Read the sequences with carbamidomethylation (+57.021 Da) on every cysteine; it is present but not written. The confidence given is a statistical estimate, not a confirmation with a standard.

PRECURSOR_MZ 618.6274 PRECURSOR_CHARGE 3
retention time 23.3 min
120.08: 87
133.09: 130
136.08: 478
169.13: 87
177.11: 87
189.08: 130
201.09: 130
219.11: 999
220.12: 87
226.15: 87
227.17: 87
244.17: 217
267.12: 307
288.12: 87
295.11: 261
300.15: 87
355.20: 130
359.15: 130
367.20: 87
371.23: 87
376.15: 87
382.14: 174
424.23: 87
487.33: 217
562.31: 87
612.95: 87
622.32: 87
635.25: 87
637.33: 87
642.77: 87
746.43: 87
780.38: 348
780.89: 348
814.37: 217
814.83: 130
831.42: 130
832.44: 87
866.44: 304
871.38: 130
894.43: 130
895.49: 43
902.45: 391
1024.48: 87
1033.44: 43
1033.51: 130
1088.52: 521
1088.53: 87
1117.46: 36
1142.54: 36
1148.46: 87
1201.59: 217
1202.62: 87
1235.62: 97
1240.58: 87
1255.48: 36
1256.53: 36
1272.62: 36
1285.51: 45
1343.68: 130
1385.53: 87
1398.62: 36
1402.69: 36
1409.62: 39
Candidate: YMSEAALGEANDDAIKR
Estimated confidence: 99%
Also possible: none
Chemical formula: C77H124N22O29S
Monoisotopic mass: 1852.8625 Da
Precursor mass error: -1.2 ppm
Matched intensity: 37%
Protein match: Ribulose bisphosphate carboxylase/oxygenase activase, chloroplastic (LOC101494120, A0A1S2XKX1)
Residues: 418-434
Annotation: imm. Y 136.08, y8+ 902.45, y15++ 780.38, a2+ 267.12, b2+ 295.11, y4++ 244.17, y4+ 487.33, y11+ 1201.59, b3+ 382.14, internal SEAA 359.15, y7+ 831.42, y13+ 1343.68, internal LGE 300.15, precursor-NH3+++ 612.95, b6-H2O+ 635.25, y10+ 1088.53, y12+ 1272.62

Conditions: Taxonomy: Cicer arietinum. Phenol extraction with methanolic ammonium acetate precipitation, TFE-based in-solution trypsin digestion, TiO2 phosphopeptide enrichment; LC-MS/MS on TripleTOF 6600. Digestion enzyme: trypsin. Instrument of acquisition: TripleTOF 6600.